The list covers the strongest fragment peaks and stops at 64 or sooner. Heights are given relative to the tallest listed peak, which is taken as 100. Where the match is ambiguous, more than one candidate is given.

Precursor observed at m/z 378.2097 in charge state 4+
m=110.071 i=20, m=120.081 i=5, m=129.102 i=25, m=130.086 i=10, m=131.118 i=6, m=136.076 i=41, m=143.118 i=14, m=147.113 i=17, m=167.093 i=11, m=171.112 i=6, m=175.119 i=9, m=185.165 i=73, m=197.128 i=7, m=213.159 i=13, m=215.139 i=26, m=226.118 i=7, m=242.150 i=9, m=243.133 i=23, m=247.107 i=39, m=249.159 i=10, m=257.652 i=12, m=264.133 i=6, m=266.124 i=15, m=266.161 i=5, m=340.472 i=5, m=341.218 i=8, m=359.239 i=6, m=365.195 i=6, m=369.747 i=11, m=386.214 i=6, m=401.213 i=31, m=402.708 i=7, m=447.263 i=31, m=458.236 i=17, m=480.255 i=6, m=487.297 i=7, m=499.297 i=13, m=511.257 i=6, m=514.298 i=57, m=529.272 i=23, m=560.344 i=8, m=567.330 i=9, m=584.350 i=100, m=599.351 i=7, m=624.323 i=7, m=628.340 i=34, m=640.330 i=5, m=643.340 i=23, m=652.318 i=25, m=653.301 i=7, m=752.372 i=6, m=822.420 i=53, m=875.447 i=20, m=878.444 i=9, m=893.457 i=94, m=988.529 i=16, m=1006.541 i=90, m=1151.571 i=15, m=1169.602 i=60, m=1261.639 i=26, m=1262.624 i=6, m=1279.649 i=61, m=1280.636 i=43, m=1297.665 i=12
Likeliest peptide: VIQYLAH[Carbamidomethyl]VASSHK (90%)
Formula: C68H108N20O19; Theoretical neutral mass: 1508.8100 Da; Precursor error: -0.2 ppm; Backbone bonds with an ion: 9 of 12; Residues whose order the peaks leave open: V1-I2, S10-H12
Peak assignments:
| m/z | ion |
|---|---|
| 893.457 | y8 |
| 1006.541 | y9 |
| 185.165 | a2 |
| 1279.649 | y11-H2O |
| 1169.602 | y10 |
| 822.420 | y7 |
| 1280.636 | y11-NH3 |
| 136.076 | imm(Y) |
| 628.340 | y6 |
| 129.102 | y1-H2O |
| 529.272 | y5 |
| 875.447 | y8-H2O |
| 110.071 | imm(H) |
| 458.236 | y4 |
| 147.113 | y1 |
| 988.529 | y9-H2O |
| 266.124 | int. AH[Carbamidomethyl] |
| 143.118 | int. VA-CO |
| 213.159 | b2 |
| 1297.665 | y11 |
| 130.086 | y1-NH3 |
| 242.150 | int. IQ |
| 341.218 | b3 |
| 599.351 | b5-H2O |
| 402.708 | y7-H2O++ |
| 171.112 | int. VA |
| 511.257 | y5-H2O |
| 365.195 | int. AH[Carbamidomethyl]V |
| 266.161 | y2-H2O |
| 640.330 | y11-H2O++ |

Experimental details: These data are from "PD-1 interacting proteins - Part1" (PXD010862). Sample source (organism): Mus musculus. Sample details: material: CD4+ effector T cells; extract: Strep-Tactin affinity purification of PD-1 complexes. Protein digestion was performed with trypsin. MS used: Orbitrap Fusion Lumos. Multiply charged fragments may be listed at their singly charged m/z, since the data were charge-deconvoluted.